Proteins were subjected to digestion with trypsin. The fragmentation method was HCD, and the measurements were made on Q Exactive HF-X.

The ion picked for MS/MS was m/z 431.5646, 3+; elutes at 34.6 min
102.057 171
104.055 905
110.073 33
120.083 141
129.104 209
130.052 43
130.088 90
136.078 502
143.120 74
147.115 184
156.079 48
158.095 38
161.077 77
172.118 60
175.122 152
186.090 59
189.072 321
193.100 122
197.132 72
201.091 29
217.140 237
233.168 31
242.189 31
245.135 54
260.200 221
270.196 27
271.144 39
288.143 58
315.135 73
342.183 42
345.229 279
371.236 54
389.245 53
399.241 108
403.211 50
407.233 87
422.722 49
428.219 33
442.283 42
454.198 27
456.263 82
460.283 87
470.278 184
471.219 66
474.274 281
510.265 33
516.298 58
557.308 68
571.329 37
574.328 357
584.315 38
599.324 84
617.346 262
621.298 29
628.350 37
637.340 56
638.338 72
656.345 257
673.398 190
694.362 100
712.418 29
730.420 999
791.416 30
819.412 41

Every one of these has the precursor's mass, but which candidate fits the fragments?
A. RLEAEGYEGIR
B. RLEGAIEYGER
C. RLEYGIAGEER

Candidate A. Matched b and y ions by option: 11 for A, 4 for B and 3 for C.

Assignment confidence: 0.99
Peak assignments: imm(E) 102.057; imm(Y) 136.078; y1-NH3 158.095; y1 175.122; b2 270.196; y3 345.229; b3 399.241; a4 442.283; y4-H2O 456.263; b4 470.278; y4 474.274; a5 571.329; b5 599.324; a6 628.350; y5 637.340; b6-H2O 638.338; b6 656.345; y6 694.362; a7 791.416; b7 819.412